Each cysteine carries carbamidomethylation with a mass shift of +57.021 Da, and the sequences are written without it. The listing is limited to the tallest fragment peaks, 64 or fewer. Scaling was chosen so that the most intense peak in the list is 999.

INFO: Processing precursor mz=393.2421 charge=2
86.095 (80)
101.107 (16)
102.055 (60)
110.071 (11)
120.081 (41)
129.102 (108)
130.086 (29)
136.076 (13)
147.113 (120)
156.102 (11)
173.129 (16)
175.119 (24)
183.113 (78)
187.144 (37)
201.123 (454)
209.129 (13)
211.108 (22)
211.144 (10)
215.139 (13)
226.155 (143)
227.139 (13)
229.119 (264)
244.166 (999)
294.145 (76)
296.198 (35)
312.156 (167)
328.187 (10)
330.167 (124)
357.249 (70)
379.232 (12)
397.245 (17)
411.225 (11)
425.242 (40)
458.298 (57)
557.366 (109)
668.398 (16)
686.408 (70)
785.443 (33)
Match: VEVTIPK
Assignment confidence: 0.99
Alternatives: nothing close
Modified residues: none | Error: +0.2 ppm | Explained intensity: 88% | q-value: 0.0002 | Neutral mass: 784.470 Da | Order taken from the database: none
Fragment assignments: 147.113: y1 +K | 244.166: y2 +P | 357.249: y3 +I | 458.298: y4 +T | 557.366: y5 +V | 686.408: y6 +E | 229.119: b2 +VE | 328.187: b3 +V | 129.102: y1-H2O | 130.086: y1-NH3 | 226.155: y2-H2O | 227.139: y2-NH3 | 668.398: y6-H2O | 211.108: b2-H2O | 411.225: b4-H2O | 201.123: a2 | 187.144: internal TI-CO | 211.144: internal IP | 215.139: internal TI | 312.156: internal EVT-H2O | 330.167: internal EVT | 86.095: Imm-L/I | 101.107: Imm-K | 102.055: Imm-E

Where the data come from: Recorded for this sample: organism: Cuerna striata; material: spermatostyles (pooled from several males); extract: SDS-PAGE gel slice, in-gel tryptic digest; fraction: gel slice 2. The peptides result from digestion with trypsin. Instrument for these spectra: Orbitrap Fusion Lumos.